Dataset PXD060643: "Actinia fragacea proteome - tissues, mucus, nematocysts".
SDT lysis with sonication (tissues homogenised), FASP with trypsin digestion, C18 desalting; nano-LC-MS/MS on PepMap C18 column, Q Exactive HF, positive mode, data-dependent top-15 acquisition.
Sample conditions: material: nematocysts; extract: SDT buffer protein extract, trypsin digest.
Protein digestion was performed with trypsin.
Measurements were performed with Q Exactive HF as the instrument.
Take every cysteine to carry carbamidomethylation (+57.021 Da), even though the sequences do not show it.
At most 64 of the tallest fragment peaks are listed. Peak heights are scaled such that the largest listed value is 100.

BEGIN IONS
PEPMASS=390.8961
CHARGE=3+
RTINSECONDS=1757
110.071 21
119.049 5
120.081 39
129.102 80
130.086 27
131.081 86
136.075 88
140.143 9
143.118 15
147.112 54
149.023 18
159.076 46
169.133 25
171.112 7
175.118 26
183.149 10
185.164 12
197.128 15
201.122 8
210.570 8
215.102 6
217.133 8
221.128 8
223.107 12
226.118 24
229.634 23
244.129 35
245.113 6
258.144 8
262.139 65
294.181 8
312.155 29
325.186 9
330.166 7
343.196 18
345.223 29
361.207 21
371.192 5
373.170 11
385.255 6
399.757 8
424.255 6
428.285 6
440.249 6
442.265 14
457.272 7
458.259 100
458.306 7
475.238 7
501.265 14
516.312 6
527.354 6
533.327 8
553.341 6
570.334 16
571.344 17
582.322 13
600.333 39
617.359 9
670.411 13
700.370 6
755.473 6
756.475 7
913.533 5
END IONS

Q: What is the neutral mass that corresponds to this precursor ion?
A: 1169.666 Da, where the mass equals 3 times (m/z − 1.00728).

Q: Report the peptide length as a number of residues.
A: The peptide has 11 residues.

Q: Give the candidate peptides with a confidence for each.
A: SAVDKVIPVDK
How sure: confident, 99%
Close rivals: -

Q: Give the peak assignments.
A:
* 458.26 = y4+
* 131.08 = a2+
* 129.10 = y1-H2O+
* 262.14 = y2+
* 147.11 = y1+
* 159.08 = b2+
* 600.33 = b6+
* 244.13 = y2-H2O+
* 312.16 = int. PVD
* 130.09 = y1-NH3+
* 169.13 = int. PV-CO
* 229.63 = y4++
* 361.21 = y3+
* 343.20 = y3-H2O+
* 571.34 = y5+
* 197.13 = int. PV
* 143.12 = int. AV-CO
* 501.27 = b5+
* 442.27 = int. VDKV
* 582.32 = b6-H2O+
* 670.41 = y6+
* 373.17 = b4+
* 399.76 = y7++
* 258.14 = b3+
* 171.11 = int. AV
* 457.27 = y8++
* 245.11 = y2-NH3+
* 440.25 = y4-H2O+
* 215.10 = int. VD
* 913.53 = y8+

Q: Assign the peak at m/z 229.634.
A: At m/z 229.634: y4++, corresponding to the last 4 residues (PVDK), charge 2+.